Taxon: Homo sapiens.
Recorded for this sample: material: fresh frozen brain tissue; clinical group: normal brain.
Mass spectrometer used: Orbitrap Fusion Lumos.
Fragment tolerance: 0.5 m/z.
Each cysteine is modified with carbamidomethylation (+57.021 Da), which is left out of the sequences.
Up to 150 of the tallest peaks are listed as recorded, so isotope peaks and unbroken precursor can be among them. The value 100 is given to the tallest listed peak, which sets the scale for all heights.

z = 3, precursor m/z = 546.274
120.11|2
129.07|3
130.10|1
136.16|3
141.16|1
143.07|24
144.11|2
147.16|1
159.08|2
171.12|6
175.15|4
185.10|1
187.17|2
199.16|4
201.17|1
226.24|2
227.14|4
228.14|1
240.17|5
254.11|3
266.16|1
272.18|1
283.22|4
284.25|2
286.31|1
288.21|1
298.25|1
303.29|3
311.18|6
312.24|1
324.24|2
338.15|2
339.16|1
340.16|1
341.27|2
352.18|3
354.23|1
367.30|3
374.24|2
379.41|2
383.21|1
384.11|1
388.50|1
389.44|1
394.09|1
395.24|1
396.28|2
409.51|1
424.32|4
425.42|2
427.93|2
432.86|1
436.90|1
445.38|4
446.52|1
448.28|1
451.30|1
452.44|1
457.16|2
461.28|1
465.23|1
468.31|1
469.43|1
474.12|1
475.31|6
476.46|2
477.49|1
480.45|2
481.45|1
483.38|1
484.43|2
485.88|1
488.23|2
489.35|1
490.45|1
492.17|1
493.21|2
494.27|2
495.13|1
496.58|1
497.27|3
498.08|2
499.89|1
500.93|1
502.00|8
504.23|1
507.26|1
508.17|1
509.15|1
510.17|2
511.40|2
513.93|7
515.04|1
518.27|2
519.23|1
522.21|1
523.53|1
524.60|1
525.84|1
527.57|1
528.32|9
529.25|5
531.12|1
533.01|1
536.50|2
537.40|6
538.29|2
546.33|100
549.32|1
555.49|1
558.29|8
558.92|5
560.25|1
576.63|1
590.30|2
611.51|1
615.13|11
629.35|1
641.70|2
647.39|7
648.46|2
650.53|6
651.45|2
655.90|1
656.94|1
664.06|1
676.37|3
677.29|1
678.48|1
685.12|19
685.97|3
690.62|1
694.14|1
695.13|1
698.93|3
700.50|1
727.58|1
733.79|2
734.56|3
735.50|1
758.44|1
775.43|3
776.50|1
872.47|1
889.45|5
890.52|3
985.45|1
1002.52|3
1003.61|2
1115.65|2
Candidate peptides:
1) GIS[+79.9663]ALLLNQGDGDRK [secure, 99%]
Modifications: phosphorylation on S3 | Molecular formula: C65H114N21O26P | Calculated monoisotopic mass: 1635.7981 Da | Intensity explained: 35% | Bonds covered: 12 of 14 | Protein: Sodium/calcium exchanger 2 (SLC8A2, Q9UPR5) | Position in protein: 620-634 | Neutral mass: 1635.800 Da
Peak annotations: a2 (143.07); y13-H3PO4^2 (685.12); y11^2 (615.13); y10^2 (558.29); y9^2 (502.00); parent-H3PO4^3 (513.93); y6 (647.39); b4-H3PO4 (311.18); b6-H3PO4 (537.40); b2 (171.12); y4 (475.31); y8 (889.45); b3-H3PO4 (240.17); b5-H3PO4 (424.32); y8^2 (445.38); y7 (775.43); y1-H2O (129.07); y2 (303.29); y9 (1002.52); y8 M+1 (890.52); y4 M+1 (476.46); y6^2 (324.24); b6-H3PO4 M+1 (538.29); y5 (590.30); y6 M+1 (648.46); y9 M+1 (1003.61); y10 (1115.65); b3 (338.15); b5 (522.21); y1 (147.16); y7 M+1 (776.50)